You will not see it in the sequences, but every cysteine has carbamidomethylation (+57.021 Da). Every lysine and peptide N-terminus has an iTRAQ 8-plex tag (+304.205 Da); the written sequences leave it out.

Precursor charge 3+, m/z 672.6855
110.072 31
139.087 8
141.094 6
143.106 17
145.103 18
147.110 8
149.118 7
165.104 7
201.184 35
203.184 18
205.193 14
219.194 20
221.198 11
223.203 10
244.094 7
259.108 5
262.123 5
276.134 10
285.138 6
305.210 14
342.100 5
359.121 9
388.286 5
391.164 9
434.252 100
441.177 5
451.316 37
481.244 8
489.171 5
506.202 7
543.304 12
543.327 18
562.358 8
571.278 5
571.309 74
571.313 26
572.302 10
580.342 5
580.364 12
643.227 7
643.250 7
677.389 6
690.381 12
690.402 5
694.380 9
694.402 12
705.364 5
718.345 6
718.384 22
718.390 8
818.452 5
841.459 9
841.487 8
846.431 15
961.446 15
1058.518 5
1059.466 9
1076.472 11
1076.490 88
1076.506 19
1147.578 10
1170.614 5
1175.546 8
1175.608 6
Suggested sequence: EHFQDDVFNEK (90%)
Precursor mass error: +6.8 ppm; Share of listed intensity explained: 50%; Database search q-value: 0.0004; Source protein: Nicotinamide phosphoribosyltransferase (NAMPT, A0ABI7XB65); Organism: Felis catus
Interpreted peaks:
mz,ion
451.316,y1
580.364,y2
694.402,y3
841.459,y4
1170.614,y7
434.252,b1
571.313,b2
718.384,b3
846.431,b4
481.244,b5++
1076.490,b6
1175.546,b7
562.358,y2-H2O
677.389,y3-NH3
1059.466,b6-NH3
543.327,a2
690.381,a3
244.094,internal QD
276.134,internal FQ
359.121,internal QDD
110.072,imm H
305.210,intact tag

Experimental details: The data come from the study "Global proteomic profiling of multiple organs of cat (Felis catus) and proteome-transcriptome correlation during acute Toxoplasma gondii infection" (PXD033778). The sample under study is from Felis catus. Sample details: time: 7 days post-infection. The protease here was trypsin. The measurements were made on TripleTOF 5600.